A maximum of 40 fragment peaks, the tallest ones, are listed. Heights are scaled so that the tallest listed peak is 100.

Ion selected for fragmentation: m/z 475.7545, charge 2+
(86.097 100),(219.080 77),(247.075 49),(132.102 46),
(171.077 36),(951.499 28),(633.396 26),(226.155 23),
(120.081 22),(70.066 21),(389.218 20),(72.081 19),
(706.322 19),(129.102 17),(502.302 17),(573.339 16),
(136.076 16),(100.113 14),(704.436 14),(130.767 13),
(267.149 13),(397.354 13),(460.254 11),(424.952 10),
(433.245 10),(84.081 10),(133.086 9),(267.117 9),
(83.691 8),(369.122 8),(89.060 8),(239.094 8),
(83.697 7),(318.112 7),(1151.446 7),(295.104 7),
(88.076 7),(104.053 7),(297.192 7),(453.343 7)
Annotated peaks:
ion	m/z
y1	132.10
y5	633.40
y6	704.44
b2	247.08
b3	318.11
b6	706.32
a2	219.08
internal-PK	226.16
internal-APK	297.19
internal-PKY	389.22
internal-APKY	460.25
internal-PKYI	502.30
imm P	70.07
imm K-17	84.08
imm L/I	86.10
imm M	104.05
imm Y	136.08
Candidate peptides:
1) DMAPKYIL (98%)
Calculated mass: 949.4943 Da; Mass error: +0.2 ppm; Intensity explained: 61%; Taxon: Homo sapiens; Residues the ladder does not order: D1-M2, P4-Y6

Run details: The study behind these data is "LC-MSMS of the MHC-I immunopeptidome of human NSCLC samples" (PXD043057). organism=Homo sapiens. Recorded for this sample: material: lung tumor tissue; clinical group: non-small cell lung carcinoma; extract: MHC class I immunoprecipitation (W6/32), eluted peptides. These peptides were analyzed without prior protease digestion. The mass spectrometer used for acquisition was orbitrap.